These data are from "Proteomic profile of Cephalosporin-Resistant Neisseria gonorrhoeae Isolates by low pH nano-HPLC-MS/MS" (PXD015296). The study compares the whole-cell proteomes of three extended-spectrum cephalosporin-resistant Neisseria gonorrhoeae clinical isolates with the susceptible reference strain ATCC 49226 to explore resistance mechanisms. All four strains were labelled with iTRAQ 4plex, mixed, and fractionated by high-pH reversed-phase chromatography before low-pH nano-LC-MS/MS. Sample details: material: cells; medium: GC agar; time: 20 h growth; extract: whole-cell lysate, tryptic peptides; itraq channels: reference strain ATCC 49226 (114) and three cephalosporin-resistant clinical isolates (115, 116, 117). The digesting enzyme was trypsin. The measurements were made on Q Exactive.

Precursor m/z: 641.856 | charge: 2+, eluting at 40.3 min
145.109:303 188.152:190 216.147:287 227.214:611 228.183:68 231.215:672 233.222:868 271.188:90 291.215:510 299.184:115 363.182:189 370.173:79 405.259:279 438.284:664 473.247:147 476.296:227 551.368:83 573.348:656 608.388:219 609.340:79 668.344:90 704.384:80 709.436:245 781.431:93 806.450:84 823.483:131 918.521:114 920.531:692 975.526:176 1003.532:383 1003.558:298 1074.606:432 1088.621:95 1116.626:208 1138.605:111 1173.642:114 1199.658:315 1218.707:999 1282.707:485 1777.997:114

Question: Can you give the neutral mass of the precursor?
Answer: That works out to 1281.697 Da: (m/z − 1.00728) × 2.

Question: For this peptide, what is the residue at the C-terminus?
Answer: Lysine (K)

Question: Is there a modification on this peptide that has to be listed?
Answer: Yes, the peptide carries an iTRAQ 4-plex tag on the N-terminus, oxidation on M2 and an iTRAQ 4-plex tag on K9.

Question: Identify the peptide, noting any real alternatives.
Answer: [iTRAQ4plex]-AM[Oxidation]PNTGIFK[iTRAQ4plex] (confident)

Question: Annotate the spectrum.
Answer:
291.215: y1
438.284: y2
551.368: y3
608.388: y4
709.436: y5
823.483: y6
920.531: y7
216.147: b1
363.182: b2
806.450: y6-NH3
299.184: b2-CH4SO
668.344: b6-CH4SO
781.431: b7-CH4SO
188.152: a1
1282.707: prec
370.173: int(PNTG)
145.109: intact tag

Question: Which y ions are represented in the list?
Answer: y1, y2, y3, y4, y5, y6 and y7.

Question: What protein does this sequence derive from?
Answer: PilN (WHOF_00104C, A0A5K1KQB8), residues 147 to 155 (other genes whose proteins hold it: 3).